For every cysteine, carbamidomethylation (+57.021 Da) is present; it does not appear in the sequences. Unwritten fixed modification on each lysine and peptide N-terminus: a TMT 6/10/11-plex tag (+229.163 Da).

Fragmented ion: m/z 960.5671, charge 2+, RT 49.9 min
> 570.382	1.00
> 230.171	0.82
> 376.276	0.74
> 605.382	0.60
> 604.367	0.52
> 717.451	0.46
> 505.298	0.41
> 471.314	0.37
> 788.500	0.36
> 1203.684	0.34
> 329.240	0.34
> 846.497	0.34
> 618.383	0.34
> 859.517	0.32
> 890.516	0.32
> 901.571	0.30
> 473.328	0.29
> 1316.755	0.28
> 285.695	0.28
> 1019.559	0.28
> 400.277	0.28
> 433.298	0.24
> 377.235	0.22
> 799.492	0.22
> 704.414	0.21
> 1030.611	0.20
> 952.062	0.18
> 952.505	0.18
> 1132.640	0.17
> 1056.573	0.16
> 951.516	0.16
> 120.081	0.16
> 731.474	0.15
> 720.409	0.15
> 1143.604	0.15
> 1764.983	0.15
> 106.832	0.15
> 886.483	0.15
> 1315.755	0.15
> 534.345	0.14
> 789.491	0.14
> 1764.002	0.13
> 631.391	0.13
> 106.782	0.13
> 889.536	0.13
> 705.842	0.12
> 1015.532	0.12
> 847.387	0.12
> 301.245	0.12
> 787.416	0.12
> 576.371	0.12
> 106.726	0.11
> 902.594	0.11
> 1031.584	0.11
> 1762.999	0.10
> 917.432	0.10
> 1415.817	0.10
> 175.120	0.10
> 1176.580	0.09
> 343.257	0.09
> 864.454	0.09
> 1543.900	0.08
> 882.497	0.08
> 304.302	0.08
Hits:
#1 FQVIAIEGLDATGK [near certain, 99%]
Intensity explained: 47%; Bond coverage: 12 of 13; Protein: UMP-CMP kinase 2, mitochondrial (Cmpk2, D3ZC63); Position in protein: 252-265; Organism: Rattus norvegicus; Neutral mass: 1919.120 Da; Residues the ladder does not order: G8-L9
Assignments:
> 570.382	1.00 <none>
> 230.171	0.82 <intact tag>
> 376.276	0.74 <y1>
> 605.382	0.60 <y4>
> 604.367	0.52 <b3>
> 717.451	0.46 <b4>
> 505.298	0.41 <b2>
> 471.314	0.37 <none>
> 788.500	0.36 <none>
> 1203.684	0.34 <y10>
> 329.240	0.34 <none>
> 846.497	0.34 <none>
> 618.383	0.34 <none>
> 859.517	0.32 <none>
> 890.516	0.32 <y7>
> 901.571	0.30 <b6>
> 473.328	0.29 <none>
> 1316.755	0.28 <y11>
> 285.695	0.28 <none>
> 1019.559	0.28 <y8>
> 400.277	0.28 <none>
> 433.298	0.24 <y2>
> 377.235	0.22 <b1>
> 799.492	0.22 <none>
> 704.414	0.21 <none>
> 1030.611	0.20 <b7>
> 952.062	0.18 <precursor-NH3^2>
> 952.505	0.18 <none>
> 1132.640	0.17 <y9>
> 1056.573	0.16 <none>
> 951.516	0.16 <none>
> 120.081	0.16 <Imm-F>
> 731.474	0.15 <none>
> 720.409	0.15 <y5>
> 1143.604	0.15 <none>
> 1764.983	0.15 <none>
> 106.832	0.15 <none>
> 886.483	0.15 <none>
> 1315.755	0.15 <b10>
> 534.345	0.14 <y3>
> 789.491	0.14 <none>
> 1764.002	0.13 <none>
> 631.391	0.13 <none>
> 106.782	0.13 <none>
> 889.536	0.13 <none>
> 705.842	0.12 <none>
> 1015.532	0.12 <none>
> 847.387	0.12 <none>
> 301.245	0.12 <none>
> 787.416	0.12 <none>
> 576.371	0.12 <a3>
> 106.726	0.11 <none>
> 902.594	0.11 <none>
> 1031.584	0.11 <none>
> 1762.999	0.10 <none>
> 917.432	0.10 <none>
> 1415.817	0.10 <y12>
> 175.120	0.10 <none>
> 1176.580	0.09 <none>
> 343.257	0.09 <none>
> 864.454	0.09 <none>
> 1543.900	0.08 <y13>
> 882.497	0.08 <none>
> 304.302	0.08 <none>

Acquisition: Sampled organism(s): Rattus norvegicus. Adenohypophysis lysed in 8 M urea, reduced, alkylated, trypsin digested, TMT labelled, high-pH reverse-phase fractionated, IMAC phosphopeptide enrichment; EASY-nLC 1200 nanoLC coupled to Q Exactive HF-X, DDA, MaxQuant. Recorded for this sample: material: adenohypophysis; multiplexed conditions: negative control and GnRH (gonadorelin) treated. Cleaved with trypsin. Fragmentation | HCD.